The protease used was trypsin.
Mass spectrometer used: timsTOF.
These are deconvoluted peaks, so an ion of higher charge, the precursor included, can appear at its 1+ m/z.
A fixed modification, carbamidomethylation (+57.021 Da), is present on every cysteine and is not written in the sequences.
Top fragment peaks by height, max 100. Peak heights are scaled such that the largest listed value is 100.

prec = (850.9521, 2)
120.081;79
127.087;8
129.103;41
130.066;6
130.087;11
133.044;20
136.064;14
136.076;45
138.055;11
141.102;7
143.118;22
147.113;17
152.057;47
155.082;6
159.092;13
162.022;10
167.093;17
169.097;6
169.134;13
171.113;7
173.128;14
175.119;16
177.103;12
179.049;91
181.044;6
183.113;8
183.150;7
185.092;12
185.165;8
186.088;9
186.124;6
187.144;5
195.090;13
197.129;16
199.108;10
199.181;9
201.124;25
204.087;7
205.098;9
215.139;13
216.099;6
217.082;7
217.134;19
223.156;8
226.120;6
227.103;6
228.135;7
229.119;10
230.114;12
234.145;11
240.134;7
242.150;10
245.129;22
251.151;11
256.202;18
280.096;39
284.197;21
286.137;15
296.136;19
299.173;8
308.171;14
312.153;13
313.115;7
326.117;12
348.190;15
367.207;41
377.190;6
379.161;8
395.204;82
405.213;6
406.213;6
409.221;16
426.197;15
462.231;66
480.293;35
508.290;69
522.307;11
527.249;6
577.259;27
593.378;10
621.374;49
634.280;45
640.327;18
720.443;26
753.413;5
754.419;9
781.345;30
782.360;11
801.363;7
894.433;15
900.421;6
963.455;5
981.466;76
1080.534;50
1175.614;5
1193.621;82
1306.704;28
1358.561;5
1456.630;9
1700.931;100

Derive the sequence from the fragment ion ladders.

Precursor record: m/z 850.9521 | charge 2+ | neutral mass 1699.890 Da.

y-ion ladder, read starting at the C-terminus, from H2O plus a proton (19.018):
y1 147.113: +128.095 = K
y2 234.145: +87.032 = S
y3 348.190: +114.045 = N
y4 405.213: +57.023 = G
y5 462.231: +57.018 = G
y6 577.259: +115.028 = perhaps D
y7 634.280: +57.021 = G
y8 781.345: +147.065 = F
y9 894.433: +113.088 = L/I
y10 981.466: +87.033 = S
y11 1080.534: +99.068 = V
y12 1193.621: +113.087 = L/I
y13 1306.704: +113.083 = L/I
Mass difference, last y ion to MH+: 394.19 = a gap, left open

b ions: N-terminus first, starting mass one proton (1.007):
b2 201.124: +200.117 = a gap, perhaps L/I + S, or T + V
b4 395.204: +194.080 = a gap, perhaps G + H
b5 508.290: +113.086 = L/I
b6 621.374: +113.084 = L/I
b7 720.443: +99.069 = V

These steps get as far as [200.117][194.080]LLVSLFG[115.028]GGNSK, leaving the gaps open. I and L are not distinguished.

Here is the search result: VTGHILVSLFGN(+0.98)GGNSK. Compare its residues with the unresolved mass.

200.117 = VT (calculated 200.116)
194.080 = GH (calculated 194.080)
115.028 = N(+0.98) (calculated 115.027)
Peptide mass: 1699.889 Da (calculated).

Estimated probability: 99%
Fragment assignments: 147.11 y1, 234.15 y2, 348.19 y3, 405.21 y4, 462.23 y5, 577.26 y6, 634.28 y7, 781.35 y8, 894.43 y9, 981.47 y10, 1080.53 y11, 1193.62 y12, 1306.70 y13, 201.12 b2, 395.20 b4, 508.29 b5, 621.37 b6, 720.44 b7, 129.10 y1-H2O, 130.09 y1-NH3, 963.46 y10-H2O, 1175.61 y12-H2O, 183.11 b2-H2O, 240.13 b3-H2O, 173.13 a2, 367.21 a4, 480.29 a5, 593.38 a6, 167.09 internal-GH-CO, 177.10 internal-FG-CO, 195.09 internal-GH, 205.10 internal-FG, 223.16 internal-HI-CO, 251.15 internal-HI, 296.14 internal-TGH, 308.17 internal-GHI, 409.22 internal-TGHI, 120.08 F immonium